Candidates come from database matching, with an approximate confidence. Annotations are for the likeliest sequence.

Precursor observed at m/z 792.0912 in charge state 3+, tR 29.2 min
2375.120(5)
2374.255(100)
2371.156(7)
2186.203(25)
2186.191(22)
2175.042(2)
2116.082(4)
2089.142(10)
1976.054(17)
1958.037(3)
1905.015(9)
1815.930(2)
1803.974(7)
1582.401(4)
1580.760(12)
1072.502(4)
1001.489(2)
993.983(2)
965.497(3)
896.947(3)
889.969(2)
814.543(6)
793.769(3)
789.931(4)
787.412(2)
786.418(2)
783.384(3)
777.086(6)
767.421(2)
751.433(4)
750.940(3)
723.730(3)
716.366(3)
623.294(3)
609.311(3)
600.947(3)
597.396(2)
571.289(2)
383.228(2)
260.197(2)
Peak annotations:
260.197	y(2)
814.543	y(7)
750.940	y(13)(2+)
1803.974	y(16)
1905.015	y(17)
1976.054	y(18)
2089.142	y(19)
2186.191	y(20)
571.289	b(5)
1001.489	b(18)(2+)
597.396	y(5)-NH3
1958.037	y(18)-H2O
786.418	precursor-NH3(3+)
2374.255	precursor
383.228	int(PLAT)
Plausible peptides:
1. [+57.0215]-MPLATSTDHGHNLQTVQLLIK [0.35]
2. none of these [0.65]

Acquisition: Organism: Mus musculus. Recorded for this sample: material: bone marrow myeloma cells; treatment: immunoprecipitation with anti-YBX1 antibody; extract: YBX1 immunoprecipitate, in-gel trypsin digest. The proteins had been digested by trypsin. These are CID spectra acquired on Q Exactive HF.